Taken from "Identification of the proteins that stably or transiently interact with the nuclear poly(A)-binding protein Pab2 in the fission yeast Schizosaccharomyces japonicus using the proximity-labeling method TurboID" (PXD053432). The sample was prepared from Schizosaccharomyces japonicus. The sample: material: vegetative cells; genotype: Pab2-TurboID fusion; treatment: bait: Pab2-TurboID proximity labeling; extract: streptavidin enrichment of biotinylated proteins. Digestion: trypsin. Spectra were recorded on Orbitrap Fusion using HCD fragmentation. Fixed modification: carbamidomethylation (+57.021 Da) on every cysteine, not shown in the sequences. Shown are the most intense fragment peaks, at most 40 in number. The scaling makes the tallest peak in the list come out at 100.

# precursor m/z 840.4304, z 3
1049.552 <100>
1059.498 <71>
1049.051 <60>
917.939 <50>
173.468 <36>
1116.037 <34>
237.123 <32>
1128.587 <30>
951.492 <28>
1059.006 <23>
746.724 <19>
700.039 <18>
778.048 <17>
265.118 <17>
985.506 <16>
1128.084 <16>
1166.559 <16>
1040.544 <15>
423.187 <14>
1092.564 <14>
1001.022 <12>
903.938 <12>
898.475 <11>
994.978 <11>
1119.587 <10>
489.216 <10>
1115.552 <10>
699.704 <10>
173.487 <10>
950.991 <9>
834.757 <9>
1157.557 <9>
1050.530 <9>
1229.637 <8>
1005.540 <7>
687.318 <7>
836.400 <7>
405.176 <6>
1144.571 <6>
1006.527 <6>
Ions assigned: y9 at 1005.540; y10 at 1092.564; y11 at 1229.637; y17(2+) at 950.991; y19(2+) at 1049.051; y21(2+) at 1128.084; b2 at 265.118; b4 at 423.187; y19-17(2+) at 1040.544; b4-18 at 405.176; a2 at 237.123; prec-17(3+) at 834.757; y19(2+) M+1 at 1049.552; y21(2+) M+1 at 1128.587
ID: TYGTPVTNTIELHSTWTQIGTAK
Assignment confidence: probable
Modifications: none | Explained intensity: 42% | Bonds covered: 6 of 22 | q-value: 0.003 | Specificity: one end was not made by the enzyme | Order taken from the database: T1-Y2, G3-T4, P5-V6, T7-L12, T15-K23